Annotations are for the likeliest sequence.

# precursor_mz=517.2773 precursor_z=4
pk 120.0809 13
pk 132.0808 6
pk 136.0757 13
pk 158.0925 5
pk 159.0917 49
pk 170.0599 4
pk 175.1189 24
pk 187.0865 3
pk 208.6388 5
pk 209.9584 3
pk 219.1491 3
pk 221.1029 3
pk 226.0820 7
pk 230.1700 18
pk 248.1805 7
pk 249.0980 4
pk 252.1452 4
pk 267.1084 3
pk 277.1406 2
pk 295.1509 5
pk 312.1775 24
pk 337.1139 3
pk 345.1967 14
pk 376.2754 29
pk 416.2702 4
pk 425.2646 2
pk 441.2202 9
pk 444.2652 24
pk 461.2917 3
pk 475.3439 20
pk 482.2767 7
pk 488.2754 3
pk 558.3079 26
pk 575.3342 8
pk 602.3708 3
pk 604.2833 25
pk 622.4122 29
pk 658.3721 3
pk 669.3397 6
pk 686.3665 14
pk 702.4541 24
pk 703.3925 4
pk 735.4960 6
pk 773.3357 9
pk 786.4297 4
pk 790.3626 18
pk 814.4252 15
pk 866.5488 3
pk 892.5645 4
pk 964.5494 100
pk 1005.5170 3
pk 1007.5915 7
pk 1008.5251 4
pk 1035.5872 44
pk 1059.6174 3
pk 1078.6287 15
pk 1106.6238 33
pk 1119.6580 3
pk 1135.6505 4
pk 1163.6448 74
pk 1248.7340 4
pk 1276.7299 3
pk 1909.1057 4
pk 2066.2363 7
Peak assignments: b4 (964.5494) | b7 (1163.6448) | imm. W (159.0917) | b5 (1035.5872) | b6 (1106.6238) | y4 (604.2833) | y2 (312.1775) | y1 (175.1189) | b2 (702.4541) | tag ion (230.1700) | y5 (790.3626) | a6 (1078.6287) | imm. Y (136.0757) | imm. F (120.0809) | y3 (441.2202) | y5-NH3 (773.3357) | a5 (1007.5915) | y2-NH3 (295.1509) | y1-NH3 (158.0925) | internal EH-H2O (249.0980) | a8 (1248.7340) | a7 (1135.6505) | b8 (1276.7299) | internal EH (267.1084) | b3²⁺ (425.2646)
Best hit: (tmt)-K(tmt)DFDAAGIWYEHR
Chance of being right: 98%
Formula: C90[13C]8H142N22[15N]2O25 | Error: +0.7 ppm | Bonds covered: 11 of 12 | Precursor neutral mass: 2065.080 Da | Stretches of unproven order: K1-D2

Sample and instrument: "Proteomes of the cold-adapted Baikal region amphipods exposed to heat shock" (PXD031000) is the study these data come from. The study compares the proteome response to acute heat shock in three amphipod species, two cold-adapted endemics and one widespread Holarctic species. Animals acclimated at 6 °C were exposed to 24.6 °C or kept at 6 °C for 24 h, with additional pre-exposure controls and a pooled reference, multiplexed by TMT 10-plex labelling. Recorded for this sample: organism: Eulimnogammarus cyaneus; material: whole body; mixed conditions: heat shock (24.6 °C, 24 h), control 6 °C before and after exposition, pooled reference. Protein digestion was performed with trypsin. Recorded on Q Exactive. Processing: isotope clusters collapsed and converted to charge 1; other peaks left as measured.